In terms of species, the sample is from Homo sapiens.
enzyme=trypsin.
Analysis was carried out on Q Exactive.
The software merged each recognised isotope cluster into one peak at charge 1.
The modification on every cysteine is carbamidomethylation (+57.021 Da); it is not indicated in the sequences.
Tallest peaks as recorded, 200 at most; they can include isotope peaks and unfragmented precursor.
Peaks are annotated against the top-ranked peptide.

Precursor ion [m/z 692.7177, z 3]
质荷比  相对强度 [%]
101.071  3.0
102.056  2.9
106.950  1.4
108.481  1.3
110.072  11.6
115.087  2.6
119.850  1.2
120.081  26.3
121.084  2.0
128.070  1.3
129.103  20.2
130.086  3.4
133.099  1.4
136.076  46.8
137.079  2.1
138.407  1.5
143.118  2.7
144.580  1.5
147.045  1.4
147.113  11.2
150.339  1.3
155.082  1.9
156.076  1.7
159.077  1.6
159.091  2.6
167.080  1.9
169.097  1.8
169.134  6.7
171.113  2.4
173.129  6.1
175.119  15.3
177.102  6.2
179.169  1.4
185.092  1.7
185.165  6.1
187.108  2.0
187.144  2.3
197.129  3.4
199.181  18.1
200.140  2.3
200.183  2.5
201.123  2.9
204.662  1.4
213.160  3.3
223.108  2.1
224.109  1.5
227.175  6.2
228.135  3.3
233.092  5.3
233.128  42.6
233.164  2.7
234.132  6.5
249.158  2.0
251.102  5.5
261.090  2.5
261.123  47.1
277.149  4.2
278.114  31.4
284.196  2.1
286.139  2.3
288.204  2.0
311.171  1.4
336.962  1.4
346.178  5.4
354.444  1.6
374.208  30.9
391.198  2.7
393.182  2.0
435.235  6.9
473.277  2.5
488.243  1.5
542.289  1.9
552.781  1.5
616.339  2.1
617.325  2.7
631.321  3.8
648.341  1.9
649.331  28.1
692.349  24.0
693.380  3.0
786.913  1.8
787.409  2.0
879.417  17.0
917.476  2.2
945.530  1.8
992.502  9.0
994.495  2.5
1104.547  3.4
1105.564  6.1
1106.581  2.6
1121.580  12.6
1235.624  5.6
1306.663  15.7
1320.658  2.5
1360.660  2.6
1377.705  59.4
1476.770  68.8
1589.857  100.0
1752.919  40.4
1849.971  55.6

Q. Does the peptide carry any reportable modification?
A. None to report.

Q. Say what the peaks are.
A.
  175.119 y1
  435.235 y3
  1121.580 y9
  1235.624 y10
  1306.663 y11
  1377.705 y12
  1476.770 y13
  1589.857 y14
  1752.919 y15
  1849.971 y16
  617.325 y16^3+
  227.175 b2
  552.781 y9-17^2+
  786.913 y14-17^2+
  199.181 a2
  143.118 internal VA-28
  169.134 internal PV-28
  171.113 internal VA
  185.165 internal LV-28
  197.129 internal PV
  213.160 internal LV
  233.128 internal PY-28
  261.123 internal PY
  278.114 internal NY
  284.196 internal LVA
  311.171 internal NPV
  374.208 internal LPY
  473.277 internal PYLV
  136.076 imm. Y
  137.079 imm. Y isotope
  200.183 a2 isotope
  234.132 internal PY-28 isotope
  787.409 y14-17^2+ isotope

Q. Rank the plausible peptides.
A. LLPYLVAANPVNYGRPYR, probability 0.99